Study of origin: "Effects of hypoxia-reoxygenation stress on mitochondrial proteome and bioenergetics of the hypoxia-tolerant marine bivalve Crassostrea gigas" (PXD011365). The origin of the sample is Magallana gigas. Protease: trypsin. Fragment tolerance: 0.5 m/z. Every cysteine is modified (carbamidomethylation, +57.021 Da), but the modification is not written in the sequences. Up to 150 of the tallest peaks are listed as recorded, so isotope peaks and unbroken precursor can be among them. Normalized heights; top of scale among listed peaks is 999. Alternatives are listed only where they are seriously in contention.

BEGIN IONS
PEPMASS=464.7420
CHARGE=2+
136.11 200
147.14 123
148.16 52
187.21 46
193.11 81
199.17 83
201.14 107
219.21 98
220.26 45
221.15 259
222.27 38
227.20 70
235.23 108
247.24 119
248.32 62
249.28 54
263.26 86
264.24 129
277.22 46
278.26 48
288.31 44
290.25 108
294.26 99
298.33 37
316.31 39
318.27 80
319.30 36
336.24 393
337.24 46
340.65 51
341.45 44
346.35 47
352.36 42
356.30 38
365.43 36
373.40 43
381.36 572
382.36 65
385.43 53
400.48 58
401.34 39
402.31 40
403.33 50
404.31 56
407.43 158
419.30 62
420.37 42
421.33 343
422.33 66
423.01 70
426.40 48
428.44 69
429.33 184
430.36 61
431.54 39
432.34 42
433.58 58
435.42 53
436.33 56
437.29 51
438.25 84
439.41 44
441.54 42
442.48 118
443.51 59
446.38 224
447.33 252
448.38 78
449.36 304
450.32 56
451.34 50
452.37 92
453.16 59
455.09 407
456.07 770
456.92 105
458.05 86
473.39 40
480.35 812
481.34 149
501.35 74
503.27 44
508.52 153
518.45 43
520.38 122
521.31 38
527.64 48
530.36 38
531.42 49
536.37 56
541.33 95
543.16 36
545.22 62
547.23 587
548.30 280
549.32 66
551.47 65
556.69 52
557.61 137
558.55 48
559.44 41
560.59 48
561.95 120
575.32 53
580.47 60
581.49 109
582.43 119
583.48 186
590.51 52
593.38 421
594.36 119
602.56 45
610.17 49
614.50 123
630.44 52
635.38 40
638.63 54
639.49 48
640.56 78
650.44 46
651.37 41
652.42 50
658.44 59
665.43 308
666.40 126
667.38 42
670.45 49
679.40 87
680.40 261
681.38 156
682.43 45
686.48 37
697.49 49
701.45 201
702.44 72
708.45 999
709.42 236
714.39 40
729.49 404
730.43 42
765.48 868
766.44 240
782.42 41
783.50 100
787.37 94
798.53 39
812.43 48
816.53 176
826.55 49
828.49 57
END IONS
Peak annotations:
147.14  y_1
193.11  a_2
221.15  b_2
277.22  y_2-NH3
294.26  y_2
336.24  b_3
381.36  y_3
382.36  y_3 M+1
449.36  b_4
450.32  b_4 M+1
456.07  precursor-H2O++
480.35  y_4
481.34  y_4 M+1
530.36  b_5-H2O
593.38  y_5
594.36  y_5 M+1
635.38  b_6
708.45  y_6
709.42  y_6 M+1
765.48  y_7
766.44  y_7 M+1
782.42  b_7
Matches:
1. YGDIVSFK, 99%
Modified residues: none
Calculated mass: 927.4702 Da
Precursor error: -0.8 ppm
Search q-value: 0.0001
Observed mass: 927.469 Da
Order not fixed by the main ion series: none